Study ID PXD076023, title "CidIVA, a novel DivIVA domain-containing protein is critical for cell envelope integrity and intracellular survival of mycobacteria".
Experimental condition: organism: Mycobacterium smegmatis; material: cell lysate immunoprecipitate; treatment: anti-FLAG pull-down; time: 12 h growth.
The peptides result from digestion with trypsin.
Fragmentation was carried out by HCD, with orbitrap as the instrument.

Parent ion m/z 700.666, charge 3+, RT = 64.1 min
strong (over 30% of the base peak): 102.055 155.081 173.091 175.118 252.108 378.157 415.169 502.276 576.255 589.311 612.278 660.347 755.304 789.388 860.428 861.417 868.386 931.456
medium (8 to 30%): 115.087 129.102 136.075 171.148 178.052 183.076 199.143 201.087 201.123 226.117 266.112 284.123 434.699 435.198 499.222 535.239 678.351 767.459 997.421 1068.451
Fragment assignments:
y1	175.118
y4	502.276
y5	589.311
y6	660.347
y7	789.388
y8	860.428
y9	931.456
b2	252.108
b3	415.169
b6	755.304
b6++	378.157
b7	868.386
b7++	434.699
b8	997.421
b8++	499.222
b10-H2O++	576.255
b11-NH3++	612.278
AT-H2O internal	155.081
AT internal	173.091
EA-H2O internal	183.076
EA internal	201.087
PQ internal	226.117
immonium E	102.055
immonium Y	136.075
Candidates: {"NHYPQDIEATAAEASPMVR": "99%"}
Monoisotopic mass: 2098.9742 Da | Share of listed intensity explained: 81% | Cleavages seen: 12 of 18 | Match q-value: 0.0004 | Measured neutral mass: 2098.976 Da